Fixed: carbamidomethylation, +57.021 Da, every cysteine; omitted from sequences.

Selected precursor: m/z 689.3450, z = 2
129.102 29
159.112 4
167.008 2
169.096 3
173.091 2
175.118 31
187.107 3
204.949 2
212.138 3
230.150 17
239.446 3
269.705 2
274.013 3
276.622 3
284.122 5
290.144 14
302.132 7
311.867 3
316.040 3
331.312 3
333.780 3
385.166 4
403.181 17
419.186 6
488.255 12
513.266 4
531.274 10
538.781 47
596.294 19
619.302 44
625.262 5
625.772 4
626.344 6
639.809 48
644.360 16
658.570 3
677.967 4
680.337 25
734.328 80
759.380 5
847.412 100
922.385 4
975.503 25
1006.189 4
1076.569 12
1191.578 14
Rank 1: VSDTKIDSIEDR 99%
Modified residues: none | Precursor mass error: -2.1 ppm | Explained intensity: 86% | Bond coverage: 10 of 11
Ion assignments:
847.412 → y7
734.328 → y6
639.809 → y11++
538.781 → y9++
619.302 → y5
175.118 → y1
975.503 → y8
680.337 → parent-H2O++
596.294 → y10++
230.150 → internal-TK
403.181 → b4
644.360 → b6
1191.578 → y10
290.144 → y2
488.255 → y8++
531.274 → b5
302.132 → b3
419.186 → y3
626.344 → b6-H2O
284.122 → b3-H2O
759.380 → b7
159.112 → a2
513.266 → b5-H2O
385.166 → b4-H2O
212.138 → internal-TK-H2O
187.107 → b2
169.096 → b2-H2O

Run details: The origin of the sample is Homo sapiens. The proteins were cleaved with trypsin. Fragmentation mode: HCD.